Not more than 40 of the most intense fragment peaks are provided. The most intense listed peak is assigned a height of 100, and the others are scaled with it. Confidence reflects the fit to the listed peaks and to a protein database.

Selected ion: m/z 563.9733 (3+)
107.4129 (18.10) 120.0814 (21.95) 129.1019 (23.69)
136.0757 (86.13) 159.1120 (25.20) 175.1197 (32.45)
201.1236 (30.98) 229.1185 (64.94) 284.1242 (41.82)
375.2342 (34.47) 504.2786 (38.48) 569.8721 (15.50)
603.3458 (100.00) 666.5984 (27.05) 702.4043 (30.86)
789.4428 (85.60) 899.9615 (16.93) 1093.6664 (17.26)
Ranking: {"VELPDAYISVVESLR": "almost certain, 99%"}
PTMs: none; Molecular formula: C76H124N18O25; Monoisotopic mass: 1688.8985 Da; Precursor mass error: -0.3 ppm; Intensity explained: 77%; Bonds covered: 7 of 14; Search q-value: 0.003; Source protein: CTP synthase (pyrG, P13242); Residues: 300-314; Organism: Bacillus subtilis; Stretches of unproven order: V1-E2, L3-I8, S13-L14
Explained peaks:
m/z 136.0757: Imm-Y
m/z 175.1197: y1
m/z 201.1236: a2
m/z 229.1185: b2
m/z 284.1242: internal-PDA
m/z 375.2342: y3
m/z 504.2786: y4
m/z 603.3458: y5
m/z 702.4043: y6
m/z 789.4428: y7

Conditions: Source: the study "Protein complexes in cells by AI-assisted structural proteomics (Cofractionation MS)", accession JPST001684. The sample was obtained from Bacillus subtilis subsp. subtilis str. 168. Protein digestion was performed with trypsin. The mass spectrometer used for acquisition was Q Exactive.